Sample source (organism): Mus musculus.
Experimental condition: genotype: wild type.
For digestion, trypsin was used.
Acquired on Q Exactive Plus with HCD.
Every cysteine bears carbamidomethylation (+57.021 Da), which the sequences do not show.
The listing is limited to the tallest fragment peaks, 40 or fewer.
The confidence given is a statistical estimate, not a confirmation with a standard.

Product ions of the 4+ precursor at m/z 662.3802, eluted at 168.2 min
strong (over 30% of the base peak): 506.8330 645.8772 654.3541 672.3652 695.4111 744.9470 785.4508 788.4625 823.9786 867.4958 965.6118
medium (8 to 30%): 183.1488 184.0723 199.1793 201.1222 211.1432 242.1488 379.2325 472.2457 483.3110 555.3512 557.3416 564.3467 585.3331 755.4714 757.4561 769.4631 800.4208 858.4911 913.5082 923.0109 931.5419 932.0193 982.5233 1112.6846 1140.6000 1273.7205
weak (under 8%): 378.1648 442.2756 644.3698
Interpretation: SDRLISLQSASVVYDLLTIALGRR, high, 99%
Formula: C116H200N34O36; Calculated monoisotopic mass: 2645.4864 Da; Explained intensity: 83%; From protein: Tetratricopeptide repeat protein 7B (Ttc7b, E9Q6P5); Protein positions: 353-376; Neutral mass: 2645.492 Da
Ion assignments: 201.1222 internal IS | 242.1488 internal LQ | 378.1648 internal VYD | 472.2457 b4 | 483.3110 y4-H2O | 506.8330 y9++ | 557.3416 a5 | 564.3467 y10++ | 585.3331 b5 | 644.3698 a6 | 645.8772 y11++ | 654.3541 b6-H2O | 672.3652 b6 | 695.4111 y12++ | 744.9470 y13++ | 757.4561 a7 | 769.4631 y7-NH3 | 785.4508 b7 | 788.4625 y14++ | 823.9786 y15++ | 858.4911 y16-H2O++ | 867.4958 y16++ | 913.5082 b8 | 923.0109 y17-NH3++ | 982.5233 b9-H2O | 1140.6000 b11-H2O | 1273.7205 y11-NH3
Likely co-fragmented peptide: IPFPLSLILPGR (2+), giving 211.1432 b2 | 442.2756 y4 | 755.4714 y7 | 965.6118 y9 | 1112.6846 y10